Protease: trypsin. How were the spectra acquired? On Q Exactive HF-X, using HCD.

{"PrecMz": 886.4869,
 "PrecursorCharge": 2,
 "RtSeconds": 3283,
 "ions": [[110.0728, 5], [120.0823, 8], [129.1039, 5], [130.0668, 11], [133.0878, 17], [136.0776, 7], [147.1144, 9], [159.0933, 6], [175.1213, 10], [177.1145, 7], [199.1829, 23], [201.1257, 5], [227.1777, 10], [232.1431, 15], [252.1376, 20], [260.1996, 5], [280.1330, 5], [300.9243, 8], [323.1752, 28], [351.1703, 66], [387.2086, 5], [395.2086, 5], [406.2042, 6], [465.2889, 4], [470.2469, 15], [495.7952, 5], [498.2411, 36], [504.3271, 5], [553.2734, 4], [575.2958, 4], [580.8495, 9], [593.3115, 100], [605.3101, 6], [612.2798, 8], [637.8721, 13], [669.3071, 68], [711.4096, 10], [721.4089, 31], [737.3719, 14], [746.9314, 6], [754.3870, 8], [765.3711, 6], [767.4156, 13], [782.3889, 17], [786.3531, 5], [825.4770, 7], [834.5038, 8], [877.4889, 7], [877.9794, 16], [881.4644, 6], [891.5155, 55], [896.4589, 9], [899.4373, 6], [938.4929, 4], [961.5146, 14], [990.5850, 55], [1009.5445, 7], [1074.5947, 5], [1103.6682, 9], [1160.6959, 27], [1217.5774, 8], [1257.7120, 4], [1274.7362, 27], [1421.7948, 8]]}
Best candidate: (pyro)-QPAAFNGIVGLKPTYGR
Match confidence: high, 99%
Other candidates: none in contention
Modified residues: cyclisation to pyroglutamate on the N-terminus
Calculated monoisotopic mass: 1770.9417 Da
Error: +9.9 ppm
Bond coverage: 13 of 16
Fragment ions:
593.3115 → y5
669.3071 → b7
351.1703 → b4
891.5155 → y8
990.5850 → y9
498.2411 → b5
721.4089 → y6
323.1752 → a4
1160.6959 → y11
1274.7362 → y12
252.1376 → a3
782.3889 → b8
877.9794 → precursor-NH3^2
470.2469 → a5
232.1431 → y2
637.8721 → y12^2
175.1213 → y1
711.4096 → y13^2
580.8495 → y11^2
1103.6682 → y10
120.0823 → imm. F
1421.7948 → y13
612.2798 → b6
877.4889 → precursor-H2O^2
136.0776 → imm. Y
881.4644 → b9
746.9314 → y14^2
765.3711 → b8-NH3
395.2086 → y3
495.7952 → y9^2
280.1330 → b3
387.2086 → int. PAAF
1257.7120 → y12-NH3
575.2958 → y5-H2O
938.4929 → b10